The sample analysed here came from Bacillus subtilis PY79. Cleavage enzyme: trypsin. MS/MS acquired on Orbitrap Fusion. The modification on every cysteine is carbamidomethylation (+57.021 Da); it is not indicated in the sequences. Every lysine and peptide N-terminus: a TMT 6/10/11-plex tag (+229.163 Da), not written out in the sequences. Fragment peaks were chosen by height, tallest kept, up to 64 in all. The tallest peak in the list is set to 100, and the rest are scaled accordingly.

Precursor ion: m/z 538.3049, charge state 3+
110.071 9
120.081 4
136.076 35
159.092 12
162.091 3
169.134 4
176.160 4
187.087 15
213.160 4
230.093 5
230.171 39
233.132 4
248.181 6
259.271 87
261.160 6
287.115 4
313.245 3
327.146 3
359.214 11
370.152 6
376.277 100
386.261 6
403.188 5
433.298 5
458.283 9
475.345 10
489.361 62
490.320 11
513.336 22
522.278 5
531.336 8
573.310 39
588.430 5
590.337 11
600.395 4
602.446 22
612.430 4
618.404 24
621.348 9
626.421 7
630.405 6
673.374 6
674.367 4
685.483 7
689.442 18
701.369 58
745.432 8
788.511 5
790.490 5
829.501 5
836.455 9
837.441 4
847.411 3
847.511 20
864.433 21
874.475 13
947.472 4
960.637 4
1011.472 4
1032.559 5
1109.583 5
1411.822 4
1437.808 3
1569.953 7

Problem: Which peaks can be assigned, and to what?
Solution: 376.277 is y1, 489.361 is y2, 602.446 is y3, 359.214 is b1, 458.283 is b2, 573.310 is b3, 701.369 is b4, 864.433 is b5, 1011.472 is b6, 685.483 is y4-CH4SO, 847.411 is b5-NH3, 947.472 is b6-CH4SO, 673.374 is a4, 136.076 is immonium Y, 230.171 is cleaved tag

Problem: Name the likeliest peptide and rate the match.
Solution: EVDQYM(ox)LIK
Estimated probability: 0.99
Not ruled out: none close

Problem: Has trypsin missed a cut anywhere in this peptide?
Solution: No, none.

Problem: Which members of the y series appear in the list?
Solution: y1, y2 and y3.

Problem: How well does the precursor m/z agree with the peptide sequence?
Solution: Calc. m/z 538.3055, error -1.2 ppm.